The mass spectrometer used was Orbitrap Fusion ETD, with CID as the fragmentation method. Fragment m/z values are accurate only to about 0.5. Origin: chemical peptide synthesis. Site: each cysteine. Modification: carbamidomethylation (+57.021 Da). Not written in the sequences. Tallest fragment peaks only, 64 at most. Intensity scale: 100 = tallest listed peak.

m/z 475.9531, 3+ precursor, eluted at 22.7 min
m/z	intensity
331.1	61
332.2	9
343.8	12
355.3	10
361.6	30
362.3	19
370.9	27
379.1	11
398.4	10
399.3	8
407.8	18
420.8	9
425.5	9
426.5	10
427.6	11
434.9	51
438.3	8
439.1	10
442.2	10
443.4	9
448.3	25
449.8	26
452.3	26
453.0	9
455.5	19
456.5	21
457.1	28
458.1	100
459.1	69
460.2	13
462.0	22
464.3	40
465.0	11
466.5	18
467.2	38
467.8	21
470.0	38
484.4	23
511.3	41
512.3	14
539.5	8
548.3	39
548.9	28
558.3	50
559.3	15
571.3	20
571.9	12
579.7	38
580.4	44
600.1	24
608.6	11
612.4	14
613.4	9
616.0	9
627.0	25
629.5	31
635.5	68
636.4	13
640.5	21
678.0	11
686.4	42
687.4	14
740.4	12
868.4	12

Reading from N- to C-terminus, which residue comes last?
K (lysine).

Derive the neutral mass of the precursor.
It comes to 1424.837 Da, via (m/z − 1.00728) × 3.

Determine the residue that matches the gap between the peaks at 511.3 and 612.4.
They sit 101.1 apart, and that matches threonine (T) (residue mass 101.0).

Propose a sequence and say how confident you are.
GVKIITQQVQPSK
Confidence in the match: confident, 99%
Other possibilities: nothing close

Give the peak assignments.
[(458.1, "y(8)++"), (635.5, "y(11)++"), (331.1, "y(3)"), (434.9, "b(8)++"), (558.3, "y(5)"), (686.4, "y(6)"), (511.3, "b(5)"), (548.3, "b(10)++"), (470.0, "parent-H2O+++"), (370.9, "b(7)++"), (484.4, "b(9)++"), (640.5, "b(12)++"), (571.3, "y(10)++"), (407.8, "y(7)++"), (559.3, "y(5) isotope"), (687.4, "y(6) isotope"), (512.3, "b(5) isotope"), (612.4, "b(6)"), (343.8, "y(6)++"), (868.4, "b(8)"), (740.4, "b(7)"), (442.2, "y(4)-NH3")]

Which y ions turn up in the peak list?
y3, y5, y6, y7, y8, y10 and y11.